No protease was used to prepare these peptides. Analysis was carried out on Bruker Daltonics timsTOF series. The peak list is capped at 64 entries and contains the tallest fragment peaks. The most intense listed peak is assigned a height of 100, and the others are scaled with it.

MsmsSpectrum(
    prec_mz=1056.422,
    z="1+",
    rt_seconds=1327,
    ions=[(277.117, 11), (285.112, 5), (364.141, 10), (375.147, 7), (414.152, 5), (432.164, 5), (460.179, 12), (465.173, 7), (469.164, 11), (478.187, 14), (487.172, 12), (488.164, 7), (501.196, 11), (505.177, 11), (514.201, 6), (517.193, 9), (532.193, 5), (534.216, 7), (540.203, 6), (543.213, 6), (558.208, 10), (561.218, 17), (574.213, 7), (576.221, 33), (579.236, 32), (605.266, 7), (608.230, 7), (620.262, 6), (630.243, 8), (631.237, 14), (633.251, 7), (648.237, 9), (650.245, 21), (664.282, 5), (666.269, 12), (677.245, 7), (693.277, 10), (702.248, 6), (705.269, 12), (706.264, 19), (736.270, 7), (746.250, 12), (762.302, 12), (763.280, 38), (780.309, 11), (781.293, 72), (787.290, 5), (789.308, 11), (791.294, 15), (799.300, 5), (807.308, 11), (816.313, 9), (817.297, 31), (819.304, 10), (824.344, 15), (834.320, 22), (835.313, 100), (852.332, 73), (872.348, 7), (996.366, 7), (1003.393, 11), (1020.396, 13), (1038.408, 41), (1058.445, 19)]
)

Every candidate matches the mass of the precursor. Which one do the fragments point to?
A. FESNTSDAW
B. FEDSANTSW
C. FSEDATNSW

Chosen: A (FESNTSDAW).

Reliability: 0.99
Peak labels:
- b2+, 277.117
- b3+, 364.141
- int. TSDA, 375.147
- int. ESNT, 432.164
- b4-H2O+, 460.179
- b4+, 478.187
- b5-H2O+, 561.218
- b5+, 579.236
- b6+, 666.269
- y6+, 693.277
- y7-H2O+, 762.302
- b7-H2O+, 763.280
- y7+, 780.309
- b7+, 781.293
- a8+, 824.344
- b8-H2O+, 834.320
- b8-NH3+, 835.313
- b8+, 852.332
- precursor-H2O+, 1038.408